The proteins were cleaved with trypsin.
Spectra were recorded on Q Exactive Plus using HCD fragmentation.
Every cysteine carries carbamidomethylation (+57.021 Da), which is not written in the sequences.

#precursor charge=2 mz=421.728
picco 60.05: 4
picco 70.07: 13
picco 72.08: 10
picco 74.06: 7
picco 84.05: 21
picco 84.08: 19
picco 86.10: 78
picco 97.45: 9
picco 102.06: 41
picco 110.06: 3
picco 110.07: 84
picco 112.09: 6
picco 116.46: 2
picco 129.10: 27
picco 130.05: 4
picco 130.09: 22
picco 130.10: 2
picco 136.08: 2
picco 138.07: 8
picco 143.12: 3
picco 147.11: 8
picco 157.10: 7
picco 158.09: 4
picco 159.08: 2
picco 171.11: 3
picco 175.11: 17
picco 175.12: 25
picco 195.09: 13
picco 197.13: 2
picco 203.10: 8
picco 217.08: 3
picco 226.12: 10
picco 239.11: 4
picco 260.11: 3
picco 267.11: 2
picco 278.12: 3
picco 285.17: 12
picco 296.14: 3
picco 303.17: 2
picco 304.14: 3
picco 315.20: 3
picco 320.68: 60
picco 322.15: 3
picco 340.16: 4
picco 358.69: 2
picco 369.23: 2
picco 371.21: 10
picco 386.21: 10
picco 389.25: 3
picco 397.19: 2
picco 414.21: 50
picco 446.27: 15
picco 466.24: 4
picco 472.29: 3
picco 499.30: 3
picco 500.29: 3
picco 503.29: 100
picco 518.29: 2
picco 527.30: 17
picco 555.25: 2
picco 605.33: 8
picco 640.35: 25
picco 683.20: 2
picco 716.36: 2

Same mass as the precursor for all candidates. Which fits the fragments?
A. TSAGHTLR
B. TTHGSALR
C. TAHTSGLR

B: TTHGSALR.

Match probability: 99%
Annotation:
60.05 → immonium S
74.06 → a1
86.10 → immonium L/I
110.07 → immonium H
112.09 → immonium R-NH3
158.09 → y1-NH3
159.08 → internal SA
175.11 → a2
175.12 → y1
195.09 → internal HG
203.10 → b2
239.11 → internal TH
278.12 → internal THG-H2O
296.14 → internal THG
320.68 → y6^2+
322.15 → b3-H2O
340.16 → b3
371.21 → y7^2+
446.27 → y4
503.29 → y5
555.25 → b6
640.35 → y6